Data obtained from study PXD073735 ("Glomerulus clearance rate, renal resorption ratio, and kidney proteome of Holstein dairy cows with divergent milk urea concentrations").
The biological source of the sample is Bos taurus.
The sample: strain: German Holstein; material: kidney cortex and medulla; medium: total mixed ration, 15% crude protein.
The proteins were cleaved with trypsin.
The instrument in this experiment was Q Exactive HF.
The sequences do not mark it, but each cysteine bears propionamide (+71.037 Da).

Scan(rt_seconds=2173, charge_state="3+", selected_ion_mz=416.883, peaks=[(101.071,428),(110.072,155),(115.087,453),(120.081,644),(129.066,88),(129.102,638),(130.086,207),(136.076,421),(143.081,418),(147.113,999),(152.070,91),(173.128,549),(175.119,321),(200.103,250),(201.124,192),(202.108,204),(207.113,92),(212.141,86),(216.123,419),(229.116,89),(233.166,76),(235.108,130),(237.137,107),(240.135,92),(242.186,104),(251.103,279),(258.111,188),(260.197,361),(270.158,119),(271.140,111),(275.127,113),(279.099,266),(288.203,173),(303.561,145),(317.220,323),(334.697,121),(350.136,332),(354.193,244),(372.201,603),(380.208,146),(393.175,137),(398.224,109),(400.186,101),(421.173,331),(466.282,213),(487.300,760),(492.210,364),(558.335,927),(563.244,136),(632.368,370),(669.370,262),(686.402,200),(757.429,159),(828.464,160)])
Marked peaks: 175.119 y1 +R, 288.203 y2 +L, 487.300 y4 +AQ, 558.335 y5 +A, 686.402 y6 +Q, 757.429 y7 +A, 828.464 y8 +A, 143.081 b2 +AA, 258.111 b3 +D, 421.173 b4 +Y, 492.210 b5 +A, 563.244 b6 +A, 669.370 y6-NH3, 115.087 a2, 393.175 a4, 271.140 int AAQ, 350.136 int ADY, 101.071 imm(Q), 136.076 imm(Y)
Top candidate: AADYAAQAAQLR
Confidence in the match: near certain, 99%
Runners-up: none close
Modified residues: none
Formula: C53H85N17O18
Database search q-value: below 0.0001
Organism: Bos taurus
Measured neutral mass: 1247.627 Da
Order not shown by the fragments: A9-Q10